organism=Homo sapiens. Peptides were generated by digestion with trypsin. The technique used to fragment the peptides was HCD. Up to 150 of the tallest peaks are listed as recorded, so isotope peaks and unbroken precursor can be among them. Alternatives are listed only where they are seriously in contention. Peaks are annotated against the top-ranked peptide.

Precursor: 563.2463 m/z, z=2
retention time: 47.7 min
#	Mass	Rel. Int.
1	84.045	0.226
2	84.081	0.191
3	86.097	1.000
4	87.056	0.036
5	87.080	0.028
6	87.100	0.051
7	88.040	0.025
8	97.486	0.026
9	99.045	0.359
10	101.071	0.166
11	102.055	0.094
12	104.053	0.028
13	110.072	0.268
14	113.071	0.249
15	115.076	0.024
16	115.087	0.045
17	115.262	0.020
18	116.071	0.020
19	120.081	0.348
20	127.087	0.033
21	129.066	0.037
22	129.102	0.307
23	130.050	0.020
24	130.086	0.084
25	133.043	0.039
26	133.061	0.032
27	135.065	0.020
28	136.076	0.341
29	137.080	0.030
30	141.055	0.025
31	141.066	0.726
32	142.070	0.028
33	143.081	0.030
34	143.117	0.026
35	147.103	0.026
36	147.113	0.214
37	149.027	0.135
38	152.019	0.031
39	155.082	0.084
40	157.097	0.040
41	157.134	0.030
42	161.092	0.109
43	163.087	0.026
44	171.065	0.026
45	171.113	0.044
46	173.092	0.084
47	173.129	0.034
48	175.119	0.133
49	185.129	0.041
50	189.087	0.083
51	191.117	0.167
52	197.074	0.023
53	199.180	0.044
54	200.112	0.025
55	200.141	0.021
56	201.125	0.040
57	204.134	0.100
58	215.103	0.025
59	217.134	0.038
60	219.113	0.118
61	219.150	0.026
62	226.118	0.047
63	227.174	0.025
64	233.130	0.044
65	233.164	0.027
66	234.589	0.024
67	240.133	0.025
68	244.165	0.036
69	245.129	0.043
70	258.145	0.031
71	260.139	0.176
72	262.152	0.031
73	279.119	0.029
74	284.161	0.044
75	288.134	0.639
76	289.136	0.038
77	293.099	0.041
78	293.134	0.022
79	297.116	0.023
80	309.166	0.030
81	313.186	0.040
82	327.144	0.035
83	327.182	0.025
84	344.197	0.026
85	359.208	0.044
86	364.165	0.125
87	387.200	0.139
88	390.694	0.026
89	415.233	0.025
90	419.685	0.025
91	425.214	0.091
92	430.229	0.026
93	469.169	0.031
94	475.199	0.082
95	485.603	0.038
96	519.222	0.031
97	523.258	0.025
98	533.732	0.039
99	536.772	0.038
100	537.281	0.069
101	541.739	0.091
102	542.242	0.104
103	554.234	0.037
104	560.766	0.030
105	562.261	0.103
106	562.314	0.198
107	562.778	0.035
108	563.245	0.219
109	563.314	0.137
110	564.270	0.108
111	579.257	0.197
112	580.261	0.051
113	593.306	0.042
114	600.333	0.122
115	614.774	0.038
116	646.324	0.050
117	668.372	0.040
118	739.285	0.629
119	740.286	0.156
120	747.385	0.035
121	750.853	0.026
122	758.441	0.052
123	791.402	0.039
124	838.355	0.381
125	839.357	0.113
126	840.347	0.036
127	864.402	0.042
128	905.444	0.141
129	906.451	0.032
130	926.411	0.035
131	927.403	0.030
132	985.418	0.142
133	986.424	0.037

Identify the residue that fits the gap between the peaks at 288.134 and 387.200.
gap=99.066; residue=valine (V); residue mass=99.068

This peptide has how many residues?
Peptide length = 9 residues.

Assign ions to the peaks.
147.113 is y1, 204.134 is y2, 364.165 is y3, 579.257 is y5, 739.285 is y6, 838.355 is y7, 419.685 is y7 2+, 985.418 is y8, 141.066 is b1, 288.134 is b2, 387.200 is b3, 129.102 is y1-H2O, 130.086 is y1-NH3, 475.199 is y4-NH3, 113.071 is a1, 260.139 is a2, 359.208 is a3, 554.234 is p-H2O 2+, 563.245 is p 2+, 84.045 is imm(Q-NH3), 84.081 is imm(K-NH3), 101.071 is imm(Q), 120.081 is imm(F), 133.043 is imm(C(cam)), 142.070 is b1 iso1, 289.136 is b2 iso1, 580.261 is y5 iso1, 740.286 is y6 iso1, 839.357 is y7 iso1, 986.424 is y8 iso1

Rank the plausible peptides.
(carb)-PFVC(cam)SQC(cam)GK
ID confidence: 0.99

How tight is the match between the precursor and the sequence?
Calculation gives m/z 563.2444, hence an error of +3.3 ppm.

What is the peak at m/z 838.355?
The ion observed at m/z 838.355 is y7. It represents the last 7 residues (VCSQCGK), charge 1+.

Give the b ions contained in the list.
b1, b2 and b3.